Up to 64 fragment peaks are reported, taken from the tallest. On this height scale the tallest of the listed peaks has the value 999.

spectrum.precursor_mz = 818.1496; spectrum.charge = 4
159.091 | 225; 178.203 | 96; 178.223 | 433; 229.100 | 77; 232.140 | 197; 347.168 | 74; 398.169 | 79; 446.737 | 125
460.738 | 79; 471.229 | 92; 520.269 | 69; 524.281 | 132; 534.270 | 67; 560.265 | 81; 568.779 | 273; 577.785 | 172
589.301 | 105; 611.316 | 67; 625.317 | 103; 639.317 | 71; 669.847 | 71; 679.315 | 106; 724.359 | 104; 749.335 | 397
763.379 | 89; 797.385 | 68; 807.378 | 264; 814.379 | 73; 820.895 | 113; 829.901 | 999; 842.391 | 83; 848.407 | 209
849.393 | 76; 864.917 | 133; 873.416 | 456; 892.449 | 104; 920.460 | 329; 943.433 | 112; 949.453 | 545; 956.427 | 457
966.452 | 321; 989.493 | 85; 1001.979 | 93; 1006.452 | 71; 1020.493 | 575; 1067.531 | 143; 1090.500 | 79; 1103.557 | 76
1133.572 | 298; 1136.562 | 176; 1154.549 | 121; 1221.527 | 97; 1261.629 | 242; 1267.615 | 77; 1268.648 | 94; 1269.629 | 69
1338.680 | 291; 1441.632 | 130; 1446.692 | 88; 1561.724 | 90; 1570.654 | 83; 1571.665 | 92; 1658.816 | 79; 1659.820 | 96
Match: LQGHQDQIFSLAWSPDGQQLATVC[+57.0215]K[+114.0429]DGR
Confidence: firm
Elemental formula: C140H217N43O46S
Cleavages seen: 20 of 27
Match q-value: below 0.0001
Organism: Homo sapiens
Neutral mass: 3268.569 Da
Stretches of unproven order: L1-D6, G17-Q18, G27-R28
Annotation: immonium W (159.091); y2 (232.140); y3 (347.168); int. PDGQ (398.169); b8++ (460.738); b9++ (534.270); b10-H2O++ (568.779); b10++ (577.785); y4 (589.301); b11-H2O++ (625.317); b12++ (669.847); b6 (679.315); y5 (749.335); b14-H2O++ (797.385); b7 (807.378); y14-H2O++ (820.895); y14++ (829.901); y6 (848.407); y15-NH3++ (864.917); y15++ (873.416); b8 (920.460); y7 (949.453); y16++ (966.452); y17++ (1001.979); y8 (1020.493); b9 (1067.531); y9 (1133.572); b10-H2O (1136.562); b10 (1154.549); y10 (1261.629); b12 (1338.680); y12 (1446.692); y13 (1561.724); y14 (1658.816); y14 13C (1659.820)

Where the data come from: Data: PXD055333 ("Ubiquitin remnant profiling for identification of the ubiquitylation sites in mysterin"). Sample organism: Homo sapiens. Conditions of this sample: strain: HEK293T; material: cells; genotype: mysterin RING finger mutant (H4014N) overexpression; extract: K-ε-GG ubiquitin remnant peptide enrichment. Proteolysis: trypsin. The mass spectrometer used was Orbitrap Fusion Lumos, with HCD as the fragmentation method.